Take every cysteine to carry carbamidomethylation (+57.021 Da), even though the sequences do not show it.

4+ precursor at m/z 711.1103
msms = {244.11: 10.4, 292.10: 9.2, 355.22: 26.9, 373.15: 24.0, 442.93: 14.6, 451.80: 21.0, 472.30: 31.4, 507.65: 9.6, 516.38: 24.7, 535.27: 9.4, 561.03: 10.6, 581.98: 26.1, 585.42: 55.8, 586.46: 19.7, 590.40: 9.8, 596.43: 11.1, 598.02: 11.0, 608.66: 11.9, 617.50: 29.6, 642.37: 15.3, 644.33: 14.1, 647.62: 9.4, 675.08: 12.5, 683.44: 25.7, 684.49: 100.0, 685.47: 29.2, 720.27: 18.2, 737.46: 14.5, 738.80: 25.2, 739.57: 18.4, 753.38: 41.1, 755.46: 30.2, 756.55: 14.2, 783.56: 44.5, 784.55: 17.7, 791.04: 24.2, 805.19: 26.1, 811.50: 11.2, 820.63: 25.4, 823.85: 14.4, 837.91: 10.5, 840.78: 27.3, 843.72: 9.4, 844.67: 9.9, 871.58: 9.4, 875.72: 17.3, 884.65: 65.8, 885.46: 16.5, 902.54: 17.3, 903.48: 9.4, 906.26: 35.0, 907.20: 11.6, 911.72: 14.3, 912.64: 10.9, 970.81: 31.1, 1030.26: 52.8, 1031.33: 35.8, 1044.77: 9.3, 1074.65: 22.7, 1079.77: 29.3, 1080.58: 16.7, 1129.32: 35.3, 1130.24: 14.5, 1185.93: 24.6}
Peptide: ERLDQLFEMADQYQYQVVLVEPK
ID confidence: 0.99
PTMs: none
Formula: C128H197N31O40S
Calculated monoisotopic mass: 2840.4055 Da
Precursor neutral mass: 2840.412 Da
Order not fixed by the main ion series: E1-Q5, D11-Q12, P22-K23
Peak identities:
244.11 y2+
355.22 y3-H2O+
373.15 y3+
451.80 b7++
472.30 y4+
516.38 b8++
581.98 b9++
585.42 y5+
586.46 y5+ M+1
617.50 b10++
642.37 b5+
683.44 y11++
684.49 y6+
685.47 y6+ M+1
737.46 b6-H2O+
755.46 b6+
756.55 b6+ M+1
783.56 y7+
784.55 y7+ M+1
805.19 y13++
811.50 b13-H2O++
820.63 b13++
840.78 y14++
884.65 b14++
902.54 b7+
903.48 b7+ M+1
906.26 y15++
911.72 y8+
970.81 y16++
1030.26 b16++
1074.65 y9+
1079.77 b17++
1129.32 b18++
1185.93 b19++

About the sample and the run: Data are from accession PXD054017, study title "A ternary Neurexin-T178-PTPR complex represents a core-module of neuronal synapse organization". Species in the dataset: Mus musculus and Rattus norvegicus. Proteins were proteolysed with trypsin. The fragments were produced by CID. Fragment m/z values are accurate only to about 0.5.